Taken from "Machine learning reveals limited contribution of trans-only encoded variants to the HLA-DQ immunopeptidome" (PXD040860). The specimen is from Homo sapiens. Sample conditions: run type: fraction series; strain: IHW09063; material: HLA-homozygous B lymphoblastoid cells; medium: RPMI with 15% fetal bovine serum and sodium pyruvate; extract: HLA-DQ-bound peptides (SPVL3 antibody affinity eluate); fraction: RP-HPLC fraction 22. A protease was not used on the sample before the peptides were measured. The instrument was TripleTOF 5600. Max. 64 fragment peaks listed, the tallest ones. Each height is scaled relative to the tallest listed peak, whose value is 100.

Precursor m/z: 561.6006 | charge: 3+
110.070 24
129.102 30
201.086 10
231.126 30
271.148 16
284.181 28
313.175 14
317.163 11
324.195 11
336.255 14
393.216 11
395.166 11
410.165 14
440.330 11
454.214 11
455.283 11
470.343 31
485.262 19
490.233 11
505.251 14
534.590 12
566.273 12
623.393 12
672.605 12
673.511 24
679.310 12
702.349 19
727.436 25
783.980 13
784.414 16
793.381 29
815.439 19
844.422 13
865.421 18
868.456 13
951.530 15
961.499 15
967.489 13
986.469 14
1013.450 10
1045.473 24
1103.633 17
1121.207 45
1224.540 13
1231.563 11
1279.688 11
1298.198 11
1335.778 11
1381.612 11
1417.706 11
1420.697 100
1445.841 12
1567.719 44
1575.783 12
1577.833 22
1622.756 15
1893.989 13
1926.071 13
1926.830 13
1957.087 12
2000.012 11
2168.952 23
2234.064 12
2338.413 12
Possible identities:
* DFFRSWSSYRAGFG | 0.99
Molecular formula: C79H103N21O21
Mass error: +9.6 ppm
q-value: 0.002
From protein: Ficolin-3 (FCN3, O75636)
Position in protein: 142-155
Taxon: Homo sapiens
Order not shown by the fragments: S5-W6, Y9-A11, G12-G14
Labelled peaks: b3 410.165, y5-NH3 490.233, b4 566.273, b11^2+ 702.349, y8 844.422, b8 1013.450, y12 1420.697, y13 1567.719